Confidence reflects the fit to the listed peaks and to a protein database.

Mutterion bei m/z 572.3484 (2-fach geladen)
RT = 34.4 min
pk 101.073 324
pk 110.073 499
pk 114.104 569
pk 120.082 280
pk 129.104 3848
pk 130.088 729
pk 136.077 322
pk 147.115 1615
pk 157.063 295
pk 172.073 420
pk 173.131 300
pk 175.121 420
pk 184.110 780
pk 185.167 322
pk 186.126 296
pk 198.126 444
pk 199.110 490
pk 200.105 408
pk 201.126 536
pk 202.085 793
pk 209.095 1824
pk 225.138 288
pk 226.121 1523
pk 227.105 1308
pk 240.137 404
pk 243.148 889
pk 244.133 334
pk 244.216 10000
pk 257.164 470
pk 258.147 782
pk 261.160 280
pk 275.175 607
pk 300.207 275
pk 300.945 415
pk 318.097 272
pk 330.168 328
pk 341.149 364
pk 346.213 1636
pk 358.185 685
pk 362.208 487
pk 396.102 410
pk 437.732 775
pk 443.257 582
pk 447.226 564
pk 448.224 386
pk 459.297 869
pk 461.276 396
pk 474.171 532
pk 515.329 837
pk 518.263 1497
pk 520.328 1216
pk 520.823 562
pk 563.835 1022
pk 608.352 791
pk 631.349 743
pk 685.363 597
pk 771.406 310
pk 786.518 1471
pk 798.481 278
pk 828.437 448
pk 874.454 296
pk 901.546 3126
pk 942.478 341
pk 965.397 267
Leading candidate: NKDTLLIAQK
Probability: 99%
PTMs: none; Elemental formula: C50H90N14O16; Theoretical neutral mass: 1142.6659 Da; Error: +14.3 ppm; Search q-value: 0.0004; Precursor neutral mass: 1142.682 Da; Stretches of unproven order: T4-L6
Annotation:
pk 101.073 324 [imm Q]
pk 110.073 499 [?]
pk 114.104 569 [?]
pk 120.082 280 [?]
pk 129.104 3848 [y1-H2O]
pk 130.088 729 [y1-NH3]
pk 136.077 322 [?]
pk 147.115 1615 [y1]
pk 157.063 295 [?]
pk 172.073 420 [?]
pk 173.131 300 [?]
pk 175.121 420 [?]
pk 184.110 780 [?]
pk 185.167 322 [?]
pk 186.126 296 [?]
pk 198.126 444 [?]
pk 199.110 490 [?]
pk 200.105 408 [?]
pk 201.126 536 [?]
pk 202.085 793 [?]
pk 209.095 1824 [?]
pk 225.138 288 [b2-H2O]
pk 226.121 1523 [b2-NH3]
pk 227.105 1308 [?]
pk 240.137 404 [?]
pk 243.148 889 [b2]
pk 244.133 334 [?]
pk 244.216 10000 [?]
pk 257.164 470 [y2-H2O]
pk 258.147 782 [y2-NH3]
pk 261.160 280 [?]
pk 275.175 607 [y2]
pk 300.207 275 [?]
pk 300.945 415 [?]
pk 318.097 272 [?]
pk 330.168 328 [int(DTL)]
pk 341.149 364 [b3-NH3]
pk 346.213 1636 [y3]
pk 358.185 685 [?]
pk 362.208 487 [?]
pk 396.102 410 [?]
pk 437.732 775 [?]
pk 443.257 582 [int(DTLL)]
pk 447.226 564 [?]
pk 448.224 386 [?]
pk 459.297 869 [y4]
pk 461.276 396 [?]
pk 474.171 532 [?]
pk 515.329 837 [y9²⁺]
pk 518.263 1497 [?]
pk 520.328 1216 [?]
pk 520.823 562 [?]
pk 563.835 1022 [precursor-NH3²⁺]
pk 608.352 791 [?]
pk 631.349 743 [?]
pk 685.363 597 [?]
pk 771.406 310 [?]
pk 786.518 1471 [y7]
pk 798.481 278 [b7]
pk 828.437 448 [?]
pk 874.454 296 [?]
pk 901.546 3126 [y8]
pk 942.478 341 [?]
pk 965.397 267 [?]

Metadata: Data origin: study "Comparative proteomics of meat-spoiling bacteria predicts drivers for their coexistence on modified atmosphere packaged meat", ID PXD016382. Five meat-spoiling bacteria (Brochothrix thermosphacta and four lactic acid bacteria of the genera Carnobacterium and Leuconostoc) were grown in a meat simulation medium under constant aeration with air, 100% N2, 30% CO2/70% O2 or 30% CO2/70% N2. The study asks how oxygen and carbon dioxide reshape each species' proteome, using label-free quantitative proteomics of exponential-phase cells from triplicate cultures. Conditions of this sample: material: bacterial cells; medium: meat simulation medium; time: exponential growth phase. Proteolysis was carried out with trypsin. Instrument = Q Exactive HF-X; fragmentation = HCD.